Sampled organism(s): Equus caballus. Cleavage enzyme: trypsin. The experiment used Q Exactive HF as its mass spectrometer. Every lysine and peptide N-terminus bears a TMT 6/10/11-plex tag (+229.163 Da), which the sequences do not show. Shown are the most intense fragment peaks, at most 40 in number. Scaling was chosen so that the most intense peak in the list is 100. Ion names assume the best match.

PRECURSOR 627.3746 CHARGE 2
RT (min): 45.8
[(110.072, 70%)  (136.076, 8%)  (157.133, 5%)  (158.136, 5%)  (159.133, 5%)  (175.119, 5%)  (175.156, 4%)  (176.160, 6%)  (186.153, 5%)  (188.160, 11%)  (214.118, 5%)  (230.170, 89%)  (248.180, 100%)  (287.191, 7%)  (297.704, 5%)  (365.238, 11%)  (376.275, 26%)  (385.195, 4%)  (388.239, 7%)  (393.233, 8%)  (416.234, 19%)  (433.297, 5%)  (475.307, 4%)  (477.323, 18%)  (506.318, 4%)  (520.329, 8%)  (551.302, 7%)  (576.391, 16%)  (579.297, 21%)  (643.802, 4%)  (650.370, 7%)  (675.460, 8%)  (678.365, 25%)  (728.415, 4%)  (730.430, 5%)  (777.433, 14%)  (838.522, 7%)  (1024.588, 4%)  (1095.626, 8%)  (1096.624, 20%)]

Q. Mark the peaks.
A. {"y1": 376.275, "y2": 477.323, "y3": 576.391, "y4": 675.460, "y5": 838.522, "b1": 287.191, "b2": 416.234, "b3": 579.297, "b4": 678.365, "b5": 777.433, "a2": 388.239, "a3": 551.302, "a4": 650.370, "immonium Y": 136.076, "tag ion": 230.170}

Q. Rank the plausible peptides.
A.
1. GEYVVTK 99%